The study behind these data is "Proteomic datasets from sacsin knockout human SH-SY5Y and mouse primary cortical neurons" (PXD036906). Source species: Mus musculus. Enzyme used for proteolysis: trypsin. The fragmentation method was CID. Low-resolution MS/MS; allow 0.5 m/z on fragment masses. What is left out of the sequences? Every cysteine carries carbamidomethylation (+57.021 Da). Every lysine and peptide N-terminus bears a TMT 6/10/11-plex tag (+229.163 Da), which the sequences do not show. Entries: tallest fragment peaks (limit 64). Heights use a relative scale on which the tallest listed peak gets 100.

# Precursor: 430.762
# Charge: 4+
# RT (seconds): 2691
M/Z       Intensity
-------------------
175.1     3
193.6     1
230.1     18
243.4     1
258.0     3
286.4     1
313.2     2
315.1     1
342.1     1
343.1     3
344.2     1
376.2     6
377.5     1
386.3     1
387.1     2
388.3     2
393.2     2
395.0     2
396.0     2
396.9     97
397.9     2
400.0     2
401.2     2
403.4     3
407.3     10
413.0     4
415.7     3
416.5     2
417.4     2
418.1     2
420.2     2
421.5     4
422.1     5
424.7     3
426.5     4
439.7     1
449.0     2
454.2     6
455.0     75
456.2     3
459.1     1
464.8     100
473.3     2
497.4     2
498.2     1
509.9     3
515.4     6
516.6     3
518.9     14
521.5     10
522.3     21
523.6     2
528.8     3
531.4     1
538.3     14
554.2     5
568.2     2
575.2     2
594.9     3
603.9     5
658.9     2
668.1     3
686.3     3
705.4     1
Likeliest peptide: RQGLEDFLRK
ID confidence: firm
PTMs: only the fixed ones
Molecular formula: C71[13C]8H132N20[15N]2O20
Calculated mass: 1719.0197 Da
Intensity explained: 50%
Bonds covered: 7 of 9
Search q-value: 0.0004
Observed mass: 1719.019 Da
Stretches of unproven order: G3-L4, L8-R9
Fragment ions:
- 376.2: y1
- 396.9: y4++
- 407.3: b5++
- 464.8: b6++
- 518.9: y6++
- 538.3: b7++
- 603.9: y8++
- 668.1: y9++